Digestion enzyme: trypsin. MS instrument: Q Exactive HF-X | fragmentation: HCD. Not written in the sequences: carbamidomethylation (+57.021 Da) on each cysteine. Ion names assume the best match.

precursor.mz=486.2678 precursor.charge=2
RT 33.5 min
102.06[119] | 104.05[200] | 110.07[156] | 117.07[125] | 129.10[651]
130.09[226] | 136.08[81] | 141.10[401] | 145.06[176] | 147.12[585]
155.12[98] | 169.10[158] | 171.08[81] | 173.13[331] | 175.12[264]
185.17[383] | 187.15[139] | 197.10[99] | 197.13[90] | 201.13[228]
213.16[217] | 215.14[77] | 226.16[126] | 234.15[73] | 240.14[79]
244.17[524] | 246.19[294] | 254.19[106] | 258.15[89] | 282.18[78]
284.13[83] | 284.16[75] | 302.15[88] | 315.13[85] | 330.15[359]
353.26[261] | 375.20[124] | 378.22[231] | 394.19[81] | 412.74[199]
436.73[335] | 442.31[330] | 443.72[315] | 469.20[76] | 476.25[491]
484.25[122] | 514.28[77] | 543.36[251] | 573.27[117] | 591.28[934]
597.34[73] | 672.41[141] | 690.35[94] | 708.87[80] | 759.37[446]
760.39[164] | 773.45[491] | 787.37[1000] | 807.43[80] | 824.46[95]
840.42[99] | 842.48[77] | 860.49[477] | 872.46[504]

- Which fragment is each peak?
  175.12 y1 +R, 375.20 y3 +AE, 476.25 y4 +T, 591.28 y5 +D, 690.35 y6 +V, 759.37 y7 +S[Dehydrated], 872.46 y8 +L, 436.73 y8^2, 213.16 b2 +VL, 282.18 b3 +S[Dehydrated], 597.34 b6 +VDT, 573.27 y5-H2O, 185.17 a2, 254.19 a3, 102.06 imm. E

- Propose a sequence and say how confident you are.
  VLS[Dehydrated]VDTAER (0.90)

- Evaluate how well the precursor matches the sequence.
  The theoretical m/z is 486.2615, which gives an error of +13.0 ppm.